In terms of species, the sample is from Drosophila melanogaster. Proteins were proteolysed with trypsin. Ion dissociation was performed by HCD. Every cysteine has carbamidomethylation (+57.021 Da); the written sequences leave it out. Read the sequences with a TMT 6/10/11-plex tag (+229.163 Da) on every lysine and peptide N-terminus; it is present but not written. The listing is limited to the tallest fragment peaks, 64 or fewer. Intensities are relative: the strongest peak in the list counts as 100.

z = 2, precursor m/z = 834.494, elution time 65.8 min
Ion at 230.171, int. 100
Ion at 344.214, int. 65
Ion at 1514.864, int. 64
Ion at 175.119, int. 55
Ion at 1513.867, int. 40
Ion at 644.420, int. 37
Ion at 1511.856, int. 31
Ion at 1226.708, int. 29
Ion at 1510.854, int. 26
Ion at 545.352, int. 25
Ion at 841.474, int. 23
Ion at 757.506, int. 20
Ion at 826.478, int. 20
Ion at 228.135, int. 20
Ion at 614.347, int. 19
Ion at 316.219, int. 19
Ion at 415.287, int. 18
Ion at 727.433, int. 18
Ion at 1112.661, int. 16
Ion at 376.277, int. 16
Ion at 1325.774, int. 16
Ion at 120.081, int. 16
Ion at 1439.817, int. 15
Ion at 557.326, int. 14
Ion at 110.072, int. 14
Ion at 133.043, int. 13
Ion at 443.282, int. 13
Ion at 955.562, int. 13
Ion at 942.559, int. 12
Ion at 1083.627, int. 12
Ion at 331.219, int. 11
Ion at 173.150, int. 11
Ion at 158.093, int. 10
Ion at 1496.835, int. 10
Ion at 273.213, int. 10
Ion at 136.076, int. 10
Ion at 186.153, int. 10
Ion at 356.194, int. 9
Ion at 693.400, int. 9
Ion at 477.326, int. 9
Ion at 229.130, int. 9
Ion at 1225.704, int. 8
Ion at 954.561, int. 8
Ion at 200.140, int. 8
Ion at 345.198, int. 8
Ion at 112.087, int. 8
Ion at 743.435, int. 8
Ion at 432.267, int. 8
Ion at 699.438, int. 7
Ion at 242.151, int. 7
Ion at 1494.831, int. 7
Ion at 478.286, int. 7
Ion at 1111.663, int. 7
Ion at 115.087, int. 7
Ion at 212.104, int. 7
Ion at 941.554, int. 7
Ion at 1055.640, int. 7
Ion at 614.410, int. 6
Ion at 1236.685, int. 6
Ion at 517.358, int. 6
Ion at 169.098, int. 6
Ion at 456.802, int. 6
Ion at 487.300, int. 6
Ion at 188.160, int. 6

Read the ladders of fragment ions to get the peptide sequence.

The uncharged mass of the precursor at m/z 834.494 (2+) is 1666.973 Da.

The y-ion series, read from the C-terminus, with a start of 19.018 (water plus a proton):
y1 175.119: +156.101 = R
y ion 487.300: +312.181 = residues not identified by this step
y ion 941.554: +454.254 = residues not identified by this step
y ion 1111.663: +170.109 = a gap consistent with A + V, or G + L/I
y ion 1225.704: +114.041 = N
Last y -> MH+ (whole peptide): 442.28 = a gap consistent with G + R, or N + V, after taking off the terminal +229.16

b ladder, starting at 1.007 for a proton, read from the N-terminus:
b1 344.214: +343.207 = N with the terminal +229.16
b2 443.282: +99.068 = V
b3 557.326: +114.044 = N
b4 614.347: +57.021 = G
b5 727.433: +113.086 = L/I
b6 841.474: +114.041 = N
b7 954.561: +113.087 = L/I

The complement of y 487.300 lies 227.13 from b 954.561: a gap consistent with A + R, or L/I + N, or Q + V

Partial sequence: NVNGLNL(227.13 Da)(312.181 Da)R. Leu and Ile weigh the same, so both are written L.

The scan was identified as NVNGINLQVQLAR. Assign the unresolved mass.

The gap of 227.13 is QV, calculated 227.127.
The gap of 312.181 is QLA, calculated 312.180.
The whole peptide comes to 1666.968 Da, against 1666.973 measured.

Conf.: near certain, 99%
Peaks accounted for: 230.171 cleaved tag; 344.214 b1; 175.119 y1; 841.474 b6; 614.347 b4; 316.219 a1; 415.287 a2; 727.433 b5; 557.326 b3; 443.282 b2; 158.093 y1-NH3; 356.194 int(NLQ); 229.130 y2-NH3; 1225.704 y11; 954.561 b7; 112.087 Imm-R-NH3; 699.438 a5; 1111.663 y10; 941.554 y8; 487.300 y4